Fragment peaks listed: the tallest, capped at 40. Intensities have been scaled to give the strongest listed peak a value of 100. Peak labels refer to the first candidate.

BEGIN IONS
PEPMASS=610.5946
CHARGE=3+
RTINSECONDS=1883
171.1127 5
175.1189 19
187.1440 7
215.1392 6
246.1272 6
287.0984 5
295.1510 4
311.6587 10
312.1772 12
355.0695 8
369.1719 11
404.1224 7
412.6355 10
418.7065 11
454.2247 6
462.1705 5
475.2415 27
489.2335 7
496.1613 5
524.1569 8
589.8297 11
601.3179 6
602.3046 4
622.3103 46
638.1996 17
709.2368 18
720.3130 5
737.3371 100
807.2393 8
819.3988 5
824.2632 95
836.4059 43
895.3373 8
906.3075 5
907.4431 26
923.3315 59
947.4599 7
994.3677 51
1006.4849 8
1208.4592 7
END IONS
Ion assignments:
171.1127 → int(VA)
175.1189 → y1
295.1510 → y2-NH3
311.6587 → y4^2
312.1772 → y2
369.1719 → y5^2
404.1224 → b7-NH3^2
412.6355 → b7^2
418.7065 → y6^2
454.2247 → y7^2
462.1705 → b8^2
475.2415 → y3
496.1613 → a4
524.1569 → b4
622.3103 → y4
638.1996 → b5
709.2368 → b6
720.3130 → y5-NH3
737.3371 → y5
807.2393 → b7-NH3
824.2632 → b7
836.4059 → y6
895.3373 → a8
906.3075 → b8-NH3
907.4431 → y7
923.3315 → b8
994.3677 → b9
1208.4592 → b11
Candidates, best first:
* C(pyrocam)ENHNADVAVDFYHR	fair
Precursor neutral mass: 1828.762 Da

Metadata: The sample is from Arabidopsis thaliana. The sample: material: whole seedlings; time: 11 days old. The protease used was trypsin. For these measurements the instrument was Orbitrap Fusion Lumos and fragmentation was done by HCD.